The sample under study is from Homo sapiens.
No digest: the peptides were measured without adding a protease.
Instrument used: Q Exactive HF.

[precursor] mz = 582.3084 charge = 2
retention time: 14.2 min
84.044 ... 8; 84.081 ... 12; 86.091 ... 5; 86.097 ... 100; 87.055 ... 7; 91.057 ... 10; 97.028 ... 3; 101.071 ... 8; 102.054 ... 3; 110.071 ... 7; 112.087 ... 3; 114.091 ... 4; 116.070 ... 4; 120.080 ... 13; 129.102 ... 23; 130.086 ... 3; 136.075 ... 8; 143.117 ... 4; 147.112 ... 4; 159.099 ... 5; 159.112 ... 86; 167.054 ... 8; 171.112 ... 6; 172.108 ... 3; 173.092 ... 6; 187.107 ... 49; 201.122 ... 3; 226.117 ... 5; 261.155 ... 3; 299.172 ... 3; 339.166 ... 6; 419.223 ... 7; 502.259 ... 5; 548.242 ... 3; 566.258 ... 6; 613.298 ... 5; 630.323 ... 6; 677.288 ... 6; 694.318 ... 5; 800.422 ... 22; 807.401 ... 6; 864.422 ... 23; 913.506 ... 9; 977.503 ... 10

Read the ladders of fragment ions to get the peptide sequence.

Precursor record: m/z 582.3084 | charge 2+ | neutral mass 1162.602 Da.

From a start of water plus a proton (19.018), the y ions read from the C-terminal end:
y1 147.112: +128.094 = K
y2 261.155: +114.043 = N
y4 419.223: +158.068 = tentatively A + S, or G + T, order unknown
y5 566.258: +147.035 = M(+15.99)
y6 694.318: +128.060 = Q
y7 807.401: +113.083 = L/I
y8 864.422: +57.021 = G
y9 977.503: +113.081 = L/I
Between the last y ion and the whole peptide (MH+): 186.11 = tentatively S + V, order unknown

Result: (186.11 Da)LGLQM(ox)(158.068 Da)NK, incomplete where a mass is shown. Leu and Ile weigh the same, so both are written L.

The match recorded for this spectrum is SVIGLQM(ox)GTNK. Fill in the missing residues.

SV accounts for the 186.11 gap (calc. 186.100).
GT accounts for the 158.068 gap (calc. 158.069).
Total: 1162.602 Da calculated, 1162.602 Da from the precursor.

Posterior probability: 99%
Peaks accounted for:
imm. L/I	86.097
a2	159.112
b2	187.107
y8	864.422
y1-H2O	129.102
y8-CH4SO	800.422
imm. K-NH3	84.081
y9	977.503
y9-CH4SO	913.506
imm. Q-NH3	84.044
imm. Q	101.071
imm. N	87.055
y4	419.223
internal IG	171.112
y5	566.258
y6-NH3	677.288
y7	807.401
y6-CH4SO	630.323
y6	694.318
y5-CH4SO	502.259
y1	147.112
internal IG-CO	143.117
y2	261.155
y5-H2O	548.242
internal GLQ	299.172
y1-NH3	130.086